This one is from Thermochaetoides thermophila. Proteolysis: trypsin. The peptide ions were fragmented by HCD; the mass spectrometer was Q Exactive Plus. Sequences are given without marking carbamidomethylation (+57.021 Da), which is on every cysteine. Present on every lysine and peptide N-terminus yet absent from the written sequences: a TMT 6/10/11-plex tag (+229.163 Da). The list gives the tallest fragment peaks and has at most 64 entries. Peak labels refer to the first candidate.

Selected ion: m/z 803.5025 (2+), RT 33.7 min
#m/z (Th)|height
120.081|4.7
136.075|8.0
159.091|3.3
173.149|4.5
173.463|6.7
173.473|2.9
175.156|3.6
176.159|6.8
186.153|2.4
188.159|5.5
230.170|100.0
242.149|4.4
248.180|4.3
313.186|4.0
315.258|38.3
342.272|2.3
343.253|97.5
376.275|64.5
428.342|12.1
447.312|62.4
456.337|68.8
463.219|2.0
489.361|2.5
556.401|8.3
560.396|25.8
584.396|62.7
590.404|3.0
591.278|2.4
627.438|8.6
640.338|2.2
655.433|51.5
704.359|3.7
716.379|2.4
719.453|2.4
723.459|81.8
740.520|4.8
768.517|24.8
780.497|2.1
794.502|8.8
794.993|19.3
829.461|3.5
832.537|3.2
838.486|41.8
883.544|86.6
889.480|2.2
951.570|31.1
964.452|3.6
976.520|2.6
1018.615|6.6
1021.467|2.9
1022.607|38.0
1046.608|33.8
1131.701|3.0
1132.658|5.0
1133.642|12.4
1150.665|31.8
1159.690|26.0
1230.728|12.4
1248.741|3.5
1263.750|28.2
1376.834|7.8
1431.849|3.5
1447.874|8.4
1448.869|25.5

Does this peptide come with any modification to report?
No, nothing to report.

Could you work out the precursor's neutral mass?
Evaluating 2 × (m/z − 1.00728) gives 1604.990 Da.

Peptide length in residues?
Its length is 10 residues.

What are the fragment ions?
230.17 intact tag
343.25 b1
883.54 b6
723.46 y4
456.34 b2
376.28 y1
584.40 b3
447.31 y2
655.43 b4
838.49 y5
315.26 a1
1022.61 y7
1046.61 b7
1150.67 y8
951.57 y6
1263.75 y9
1159.69 b8
560.40 y3
768.52 b5
794.99 p-NH3 2+
1133.64 y8-NH3
1230.73 b9
428.34 a2
794.50 p-H2O 2+
627.44 a4
556.40 a3
136.08 imm(Y)
1018.62 a7
1132.66 y8-H2O
740.52 a5
242.15 IQ internal
313.19 IQA internal
1131.70 a8
463.22 ALDY internal

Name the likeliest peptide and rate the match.
LIQALDYIAK
Match probability: 0.99

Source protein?
Glucosamine 6-phosphate N-acetyltransferase (CTHT_0011460, G0S0W3, Chaetomium thermophilum), residues 125 to 134.